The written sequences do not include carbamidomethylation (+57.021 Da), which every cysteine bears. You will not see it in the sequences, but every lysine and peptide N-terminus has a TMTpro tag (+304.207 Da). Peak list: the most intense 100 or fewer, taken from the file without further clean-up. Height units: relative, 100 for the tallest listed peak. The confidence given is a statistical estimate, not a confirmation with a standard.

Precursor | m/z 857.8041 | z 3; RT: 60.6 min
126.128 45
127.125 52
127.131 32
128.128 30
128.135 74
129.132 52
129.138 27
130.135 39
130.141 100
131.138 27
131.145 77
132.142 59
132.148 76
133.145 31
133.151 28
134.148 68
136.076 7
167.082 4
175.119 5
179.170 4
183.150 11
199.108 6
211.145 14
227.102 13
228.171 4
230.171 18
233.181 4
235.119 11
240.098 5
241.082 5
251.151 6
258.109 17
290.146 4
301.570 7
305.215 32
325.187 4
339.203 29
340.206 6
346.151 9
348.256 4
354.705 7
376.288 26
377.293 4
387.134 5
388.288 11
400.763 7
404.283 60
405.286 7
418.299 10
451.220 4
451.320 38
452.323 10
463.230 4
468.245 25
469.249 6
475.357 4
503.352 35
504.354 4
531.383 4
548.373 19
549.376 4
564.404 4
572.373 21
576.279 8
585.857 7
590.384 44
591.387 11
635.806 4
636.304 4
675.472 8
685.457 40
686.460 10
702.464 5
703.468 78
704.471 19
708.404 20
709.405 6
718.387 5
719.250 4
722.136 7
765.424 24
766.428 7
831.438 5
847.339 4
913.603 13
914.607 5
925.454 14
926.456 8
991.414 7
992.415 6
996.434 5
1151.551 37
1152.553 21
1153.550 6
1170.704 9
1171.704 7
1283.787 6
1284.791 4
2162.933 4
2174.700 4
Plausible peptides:
1. VVSLPLQEIHPECGPCK	99%
PTMs: only the fixed ones | Precursor error: +2.3 ppm | Cleavages seen: 12 of 16 | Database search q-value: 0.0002 | Source protein: General transcription factor 3C polypeptide 1 (Gtf3c1, Q63505) | Residues: 305-321 | Organism: Rattus norvegicus | Order taken from the database: P5-L6, Q7-E8, P11-E12, P15-C16
Explained peaks:
130.141  reporter ion
703.468  b4
131.145  reporter ion
132.148  reporter ion
128.135  reporter ion
134.148  reporter ion
404.283  b1
132.142  reporter ion
129.132  reporter ion
127.125  reporter ion
126.128  reporter ion
590.384  b3
685.457  b4-H2O
130.135  reporter ion
451.320  y1
1151.551  y7
503.352  b2
127.131  reporter ion
305.215  whole tag
133.145  reporter ion
128.128  reporter ion
339.203  internal PLQ
133.151  reporter ion
131.138  reporter ion
129.138  reporter ion
376.288  a1
468.245  internal PLQE
765.424  y4
1152.553  y7 iso1
572.373  b3-H2O
708.404  y3
704.471  b4 iso1
258.109  internal QE
925.454  y5
211.145  internal LP
913.603  b6
227.102  internal PE
591.387  b3 iso1
235.119  internal HP
183.150  internal LP-CO
452.323  y1 iso1
686.460  b4-H2O iso1
1170.704  b8
576.279  y7++
675.472  a4
926.456  y5 iso1
354.705  y3++
405.286  b1 iso1
1171.704  b8 iso1
766.428  y4 iso1
1153.550  y7 iso2
1283.787  b9
469.249  internal PLQE iso1
340.206  internal PLQ iso1
199.108  internal PE-CO
251.151  internal IH
709.405  y3 iso1
914.607  b6 iso1
240.098  internal QE-H2O
387.134  internal PEC
718.387  internal PLQEIH
636.304  y8-H2O++ iso1
635.806  y8-H2O++
463.230  y5++
1284.791  b9 iso1
504.354  b2 iso1
377.293  a1 iso1
475.357  a2

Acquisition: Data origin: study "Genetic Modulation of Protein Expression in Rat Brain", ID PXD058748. The sample was prepared from Rattus norvegicus. Experimental condition: material: whole brain. The enzyme used for digestion was trypsin. Fragmentation was carried out by HCD, with Orbitrap Fusion as the instrument.